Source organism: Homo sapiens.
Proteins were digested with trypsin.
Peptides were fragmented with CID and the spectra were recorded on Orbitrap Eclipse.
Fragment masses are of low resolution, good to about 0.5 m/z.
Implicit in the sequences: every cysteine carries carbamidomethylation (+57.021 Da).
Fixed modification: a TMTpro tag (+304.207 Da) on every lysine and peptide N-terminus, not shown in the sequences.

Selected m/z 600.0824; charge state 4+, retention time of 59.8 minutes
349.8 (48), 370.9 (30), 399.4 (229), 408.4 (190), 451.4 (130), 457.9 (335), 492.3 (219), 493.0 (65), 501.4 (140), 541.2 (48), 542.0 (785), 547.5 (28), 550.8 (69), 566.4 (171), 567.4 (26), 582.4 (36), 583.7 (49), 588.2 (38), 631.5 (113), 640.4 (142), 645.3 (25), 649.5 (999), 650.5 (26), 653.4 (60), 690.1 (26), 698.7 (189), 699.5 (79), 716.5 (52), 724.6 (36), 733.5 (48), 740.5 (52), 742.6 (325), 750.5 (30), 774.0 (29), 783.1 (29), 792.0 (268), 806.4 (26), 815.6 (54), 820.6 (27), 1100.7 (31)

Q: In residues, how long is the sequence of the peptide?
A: A total of 19 residues.

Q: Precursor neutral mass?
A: 2396.300 Da, calculated as (m/z − 1.00728) × 4.

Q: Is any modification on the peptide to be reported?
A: Negative.

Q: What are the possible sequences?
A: APVGSVVSVPSQSSASSDK (prob. 0.99)

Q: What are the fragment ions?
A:
| m/z | ion |
|---|---|
| 370.9 | y4++ |
| 408.4 | b6++ |
| 451.4 | y1 |
| 457.9 | b7++ |
| 501.4 | b8++ |
| 542.0 | b9-H2O++ |
| 550.8 | b9++ |
| 566.4 | y2 |
| 567.4 | y2 iso1 |
| 640.4 | y10-H2O++ |
| 649.5 | y10++ |
| 653.4 | y3 |
| 716.5 | b5 |
| 733.5 | y12-H2O++ |
| 740.5 | y4 |
| 742.6 | y12++ |
| 750.5 | b13++ |
| 792.0 | y13++ |
| 815.6 | b6 |
| 820.6 | b15-H2O++ |
| 1100.7 | b9 |

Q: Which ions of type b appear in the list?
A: b5, b6, b7, b8, b9 and b13.

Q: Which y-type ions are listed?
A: y1, y2, y3, y4, y10, y12 and y13.